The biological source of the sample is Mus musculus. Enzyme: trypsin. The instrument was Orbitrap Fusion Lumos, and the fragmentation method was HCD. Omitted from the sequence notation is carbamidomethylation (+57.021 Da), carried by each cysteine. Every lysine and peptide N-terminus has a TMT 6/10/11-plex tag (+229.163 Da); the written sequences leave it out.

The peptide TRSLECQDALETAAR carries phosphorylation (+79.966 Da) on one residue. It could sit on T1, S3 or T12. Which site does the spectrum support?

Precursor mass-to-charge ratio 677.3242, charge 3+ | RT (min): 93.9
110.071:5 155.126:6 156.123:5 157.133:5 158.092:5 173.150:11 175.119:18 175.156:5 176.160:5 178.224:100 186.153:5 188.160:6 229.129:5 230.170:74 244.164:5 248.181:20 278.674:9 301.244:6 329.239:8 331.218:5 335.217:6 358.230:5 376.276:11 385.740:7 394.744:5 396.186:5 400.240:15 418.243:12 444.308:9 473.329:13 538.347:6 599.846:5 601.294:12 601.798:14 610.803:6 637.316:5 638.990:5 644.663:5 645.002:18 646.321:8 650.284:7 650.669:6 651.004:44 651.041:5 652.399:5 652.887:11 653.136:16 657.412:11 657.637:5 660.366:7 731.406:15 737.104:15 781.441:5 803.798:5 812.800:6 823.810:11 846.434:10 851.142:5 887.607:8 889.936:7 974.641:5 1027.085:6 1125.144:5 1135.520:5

The peptide is TRS(ph)LECQDALETAAR, with the modification on S3. Judged by b(2)²⁺ at 244.164 and b(1) at 331.218, the fit is to S3 and not to T1. A fit to y(4) at 418.243, y(7) at 731.406 and y(8) at 846.434 is obtained with S3 and not with T12.

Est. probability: 98%
Labelled peaks:
mz,ion
158.092,y(1)-NH3
175.119,y(1)
229.129,y(2)-NH3
230.170,whole tag
244.164,b(2)²⁺
278.674,b(3)-H3PO4²⁺
331.218,b(1)
335.217,b(4)-H3PO4²⁺
418.243,y(4)
601.294,b(8)-H3PO4²⁺
601.798,b(8)-H3PO4²⁺ 13C
644.663,p-H3PO4³⁺
650.284,b(8)²⁺
660.366,y(6)
731.406,y(7)
846.434,y(8)